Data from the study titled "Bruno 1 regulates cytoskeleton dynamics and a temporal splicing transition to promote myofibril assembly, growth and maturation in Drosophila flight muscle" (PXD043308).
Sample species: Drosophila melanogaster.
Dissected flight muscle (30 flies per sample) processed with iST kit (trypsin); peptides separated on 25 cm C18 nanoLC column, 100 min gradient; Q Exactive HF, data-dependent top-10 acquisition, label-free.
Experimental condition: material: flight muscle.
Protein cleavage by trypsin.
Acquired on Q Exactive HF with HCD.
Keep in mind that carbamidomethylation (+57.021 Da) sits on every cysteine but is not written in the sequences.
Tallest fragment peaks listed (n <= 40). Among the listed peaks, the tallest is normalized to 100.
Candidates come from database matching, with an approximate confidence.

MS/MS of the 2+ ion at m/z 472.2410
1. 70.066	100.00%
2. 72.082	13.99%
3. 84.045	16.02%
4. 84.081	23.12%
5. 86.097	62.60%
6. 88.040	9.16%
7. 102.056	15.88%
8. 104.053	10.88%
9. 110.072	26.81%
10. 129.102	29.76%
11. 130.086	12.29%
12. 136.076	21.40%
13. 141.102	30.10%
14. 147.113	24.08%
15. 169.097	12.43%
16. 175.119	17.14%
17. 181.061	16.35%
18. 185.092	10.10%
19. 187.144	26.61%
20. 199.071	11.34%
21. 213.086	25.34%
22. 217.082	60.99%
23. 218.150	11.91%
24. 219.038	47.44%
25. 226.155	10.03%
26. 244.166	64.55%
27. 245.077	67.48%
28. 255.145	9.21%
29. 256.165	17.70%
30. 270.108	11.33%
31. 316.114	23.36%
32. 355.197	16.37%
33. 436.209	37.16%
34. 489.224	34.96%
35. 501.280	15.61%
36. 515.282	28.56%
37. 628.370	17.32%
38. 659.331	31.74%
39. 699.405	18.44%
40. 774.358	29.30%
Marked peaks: {"Imm-P": 70.07, "Imm-E-H2O": 84.05, "Imm-K-NH3": 84.08, "Imm-L/I": 86.10, "a1": 88.04, "Imm-E": 102.06, "y1-H2O": 129.10, "y1-NH3": 130.09, "y1": 147.11, "a2": 217.08, "y2-H2O": 226.16, "y2": 244.17, "b2": 245.08, "int ALA": 256.17, "b3": 316.11, "y3-H2O": 355.20, "y5": 515.28, "y6": 628.37, "y7": 699.41}
Match: DEALAAEPK (0.99)
Modified residues: none | Mass error: +1.7 ppm | Matched intensity: 58% | Bond coverage: 5 of 8 | Protein match: Elongation factor 1-gamma (eEF1gamma, Q9NJH0) | Position in protein: 263-271 | Measured neutral mass: 942.467 Da | Termini: one end was not made by the enzyme | Residues the ladder does not order: D1-E2, A5-E7